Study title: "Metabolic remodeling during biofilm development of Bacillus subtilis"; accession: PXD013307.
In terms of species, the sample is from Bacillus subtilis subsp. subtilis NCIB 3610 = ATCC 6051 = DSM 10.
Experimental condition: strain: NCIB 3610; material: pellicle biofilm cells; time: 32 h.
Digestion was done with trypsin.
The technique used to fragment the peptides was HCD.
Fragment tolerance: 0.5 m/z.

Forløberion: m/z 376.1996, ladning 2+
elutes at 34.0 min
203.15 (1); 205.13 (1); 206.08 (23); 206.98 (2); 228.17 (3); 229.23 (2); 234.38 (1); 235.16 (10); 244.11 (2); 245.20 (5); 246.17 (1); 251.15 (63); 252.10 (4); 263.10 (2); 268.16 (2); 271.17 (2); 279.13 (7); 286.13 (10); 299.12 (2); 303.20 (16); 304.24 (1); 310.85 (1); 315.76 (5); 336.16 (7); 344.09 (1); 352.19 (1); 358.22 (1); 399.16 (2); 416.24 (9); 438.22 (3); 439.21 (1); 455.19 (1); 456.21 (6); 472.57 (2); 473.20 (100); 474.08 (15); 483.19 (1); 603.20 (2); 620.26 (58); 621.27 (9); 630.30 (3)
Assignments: 228.17 = y2-H2O, 251.15 = a2, 279.13 = b2, 286.13 = y3-NH3, 303.20 = y3, 336.16 = b3, 416.24 = y4, 456.21 = y5-NH3, 473.20 = y5, 474.08 = y5 13C, 620.26 = y6, 621.27 = y6 13C
Putative peptide: MFGIGAR
Probability: 0.99
Lower-ranked matches: -
Modifications: none
Elemental formula: C33H54N10O8S
Mass error: -0.0 ppm
Backbone bonds with an ion: 4 of 6
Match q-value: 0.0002
Residues whose order the peaks leave open: G5-R7